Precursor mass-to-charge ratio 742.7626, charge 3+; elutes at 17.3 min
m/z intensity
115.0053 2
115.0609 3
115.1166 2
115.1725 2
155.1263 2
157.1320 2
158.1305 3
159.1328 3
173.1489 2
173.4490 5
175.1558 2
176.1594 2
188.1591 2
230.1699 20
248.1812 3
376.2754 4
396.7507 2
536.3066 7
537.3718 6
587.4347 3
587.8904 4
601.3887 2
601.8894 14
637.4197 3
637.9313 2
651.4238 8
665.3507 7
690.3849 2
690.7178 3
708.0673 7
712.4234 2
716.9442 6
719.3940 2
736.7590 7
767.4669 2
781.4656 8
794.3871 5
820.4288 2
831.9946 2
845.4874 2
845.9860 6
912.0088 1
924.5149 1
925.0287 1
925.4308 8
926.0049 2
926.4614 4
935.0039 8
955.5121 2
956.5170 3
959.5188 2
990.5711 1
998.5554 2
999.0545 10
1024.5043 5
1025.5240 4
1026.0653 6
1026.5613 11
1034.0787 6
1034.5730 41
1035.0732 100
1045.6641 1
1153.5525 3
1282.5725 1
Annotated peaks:
- intact tag, 230.17
- y1+, 376.28
- y2+, 536.31
- b3++, 537.37
- b1+, 587.43
- b4++, 601.89
- b5++, 651.42
- y3+, 665.35
- b6++, 716.94
- p-H2O+++, 736.76
- b7++, 781.47
- y4+, 794.39
- y9++, 820.43
- b8++, 845.99
- y5+, 925.43
- b9++, 926.00
- y6+, 1024.50
- y7+, 1153.55
- y8+, 1282.57
Likeliest peptide: (tmt)-K(tmt)K(tmt)EEVMEEC(cam)K(tmt)
Confidence: 0.99
Chemical formula: C85[13C]16H172N18[15N]4O28S2; Monoisotopic mass: 2225.2571 Da; Bond coverage: 9 of 9; Measured neutral mass: 2225.266 Da

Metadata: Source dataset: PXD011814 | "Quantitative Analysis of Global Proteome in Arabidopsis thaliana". The material is from Arabidopsis thaliana. Proteolytic enzyme: trypsin. Measured on Q Exactive (HCD).